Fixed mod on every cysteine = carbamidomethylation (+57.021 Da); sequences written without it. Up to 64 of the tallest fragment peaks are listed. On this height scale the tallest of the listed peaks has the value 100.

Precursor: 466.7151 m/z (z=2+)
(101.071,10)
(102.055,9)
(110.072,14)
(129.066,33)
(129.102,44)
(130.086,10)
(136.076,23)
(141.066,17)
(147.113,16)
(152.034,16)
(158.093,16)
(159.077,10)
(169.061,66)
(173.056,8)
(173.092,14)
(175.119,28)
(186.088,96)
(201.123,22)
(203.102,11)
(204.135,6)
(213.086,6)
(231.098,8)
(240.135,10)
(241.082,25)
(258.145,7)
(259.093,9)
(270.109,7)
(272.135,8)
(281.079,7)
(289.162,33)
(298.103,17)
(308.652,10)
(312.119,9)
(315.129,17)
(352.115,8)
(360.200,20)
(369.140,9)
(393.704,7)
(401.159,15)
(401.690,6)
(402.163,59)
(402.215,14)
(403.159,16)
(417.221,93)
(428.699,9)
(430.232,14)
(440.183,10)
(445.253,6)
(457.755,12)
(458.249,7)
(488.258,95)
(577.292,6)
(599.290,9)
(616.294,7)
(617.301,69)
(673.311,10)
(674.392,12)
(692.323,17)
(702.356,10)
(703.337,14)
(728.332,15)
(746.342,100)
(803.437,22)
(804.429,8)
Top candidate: GQEEAGAGGR at M+1
Match confidence: 90%
Other candidates: GEGASNQNR (5%)
More than one peptide fits the precursor and some of the fragments.
Modifications: none; Formula: C35H58N14O16; Calculated mass: 930.4155 Da; Matched intensity: 59%; Bond coverage: 7 of 9; Observed mass: 931.416 Da (M+1 peak); Residues whose order the peaks leave open: G1-Q2
Ions assigned, assuming the first: 101.07 = Imm-Q, 102.06 = Imm-E, 129.07 = int. AG, 158.09 = a2, 169.06 = b2-NH3, 175.12 = y1, 186.09 = b2, 231.10 = int. EE-CO, 241.08 = int. EE-H2O, 259.09 = int. EE, 272.14 = y3-NH3, 289.16 = y3, 298.10 = b3-NH3, 315.13 = b3, 360.20 = y4, 417.22 = y5, 428.70 = y9-H2O^2, 488.26 = y6, 599.29 = y7-H2O, 617.30 = y7, 728.33 = y8-H2O, 746.34 = y8

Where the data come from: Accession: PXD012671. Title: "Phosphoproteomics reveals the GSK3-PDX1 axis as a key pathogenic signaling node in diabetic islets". Species listed for the study: Homo sapiens and Mus musculus. Experimental condition: material: pancreatic islets. Enzyme used for proteolysis: trypsin. MS instrument: Q Exactive | fragmentation: HCD.